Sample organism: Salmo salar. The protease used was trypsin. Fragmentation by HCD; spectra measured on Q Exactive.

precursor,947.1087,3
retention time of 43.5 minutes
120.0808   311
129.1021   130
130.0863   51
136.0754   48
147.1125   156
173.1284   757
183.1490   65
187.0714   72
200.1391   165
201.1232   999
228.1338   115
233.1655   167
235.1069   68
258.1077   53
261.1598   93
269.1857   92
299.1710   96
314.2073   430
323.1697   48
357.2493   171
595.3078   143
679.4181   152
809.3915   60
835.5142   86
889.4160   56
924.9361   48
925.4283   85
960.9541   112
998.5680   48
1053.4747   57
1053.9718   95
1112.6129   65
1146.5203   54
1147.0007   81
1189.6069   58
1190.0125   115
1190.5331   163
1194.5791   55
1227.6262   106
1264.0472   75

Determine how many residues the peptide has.
The peptide has 25 residues.

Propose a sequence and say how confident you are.
SLLFSGEGEAAC[Carbamidomethyl]C[Carbamidomethyl]MVDNYRPPQPLK - 99%

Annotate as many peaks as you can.
147.1125: y1 +K
357.2493: y3 +PL
679.4181: y6 +PPQ
835.5142: y7 +R
998.5680: y8 +Y
1112.6129: y9 +N
1227.6262: y10 +D
809.3915: y13++ +C[Carbamidomethyl]MV
889.4160: y14++ +C[Carbamidomethyl]
924.9361: y15++ +A
1053.4747: y18++ +GEA
1146.5203: y20++ +GE
1190.0125: y21++ +S
201.1232: b2 +SL
314.2073: b3 +L
129.1021: y1-H2O
130.0863: y1-NH3
173.1284: a2
187.0714: GE internal
233.1655: LF-CO internal
235.1069: FS internal
258.1077: GEA internal
261.1598: LF internal
323.1697: PPQ internal
120.0808: imm(F)
136.0754: imm(Y)
1053.9718: y18++ 13C

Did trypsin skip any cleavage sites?
No.